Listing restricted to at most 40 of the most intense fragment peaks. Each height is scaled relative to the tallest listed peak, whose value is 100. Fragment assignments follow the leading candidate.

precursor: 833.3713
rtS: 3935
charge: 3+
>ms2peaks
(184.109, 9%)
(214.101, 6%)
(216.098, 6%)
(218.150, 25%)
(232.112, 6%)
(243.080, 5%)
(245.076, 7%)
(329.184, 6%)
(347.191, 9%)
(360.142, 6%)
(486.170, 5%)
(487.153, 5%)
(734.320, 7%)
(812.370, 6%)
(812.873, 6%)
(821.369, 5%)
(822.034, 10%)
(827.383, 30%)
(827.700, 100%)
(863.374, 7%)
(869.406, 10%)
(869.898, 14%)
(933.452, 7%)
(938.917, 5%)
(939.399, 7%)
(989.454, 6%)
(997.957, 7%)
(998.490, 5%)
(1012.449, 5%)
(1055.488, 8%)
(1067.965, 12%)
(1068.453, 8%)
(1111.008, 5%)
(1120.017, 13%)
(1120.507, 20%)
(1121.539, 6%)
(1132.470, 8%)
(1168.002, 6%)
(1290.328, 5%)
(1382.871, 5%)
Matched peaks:
- 218.150: y2
- 347.191: y3
- 734.320: y6
- 863.374: y7
- 812.370: y13(2+)
- 869.406: y14(2+)
- 933.452: y15(2+)
- 997.957: y16(2+)
- 1055.488: y17(2+)
- 1120.017: y18(2+)
- 329.184: y3-18
- 989.454: y16-17(2+)
- 1111.008: y18-18(2+)
- 243.080: b2-17
- 486.170: b4-18
- 487.153: b4-17
- 938.917: b15-17(2+)
- 1067.965: b17-17(2+)
- 1132.470: b18-17(2+)
- 1168.002: b19-17(2+)
- 232.112: a2
- 827.383: p-18(3+)
- 827.700: p-17(3+)
- 245.076: int(ED)
- 812.873: y13(2+) 13C
Proposed peptide: QMEDEKNSFREQLEEEEEAK
Probability correct: 0.99
Modifications: none; Formula: C102H160N28O43S; Precursor mass error: +0.2 ppm; From protein: Myosin-9 (Myh9, Q8VDD5); Species: Mus musculus

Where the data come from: Sample from Mus musculus. Cleaved with trypsin. Acquisition details: instrument Orbitrap Exploris 480, fragmentation HCD.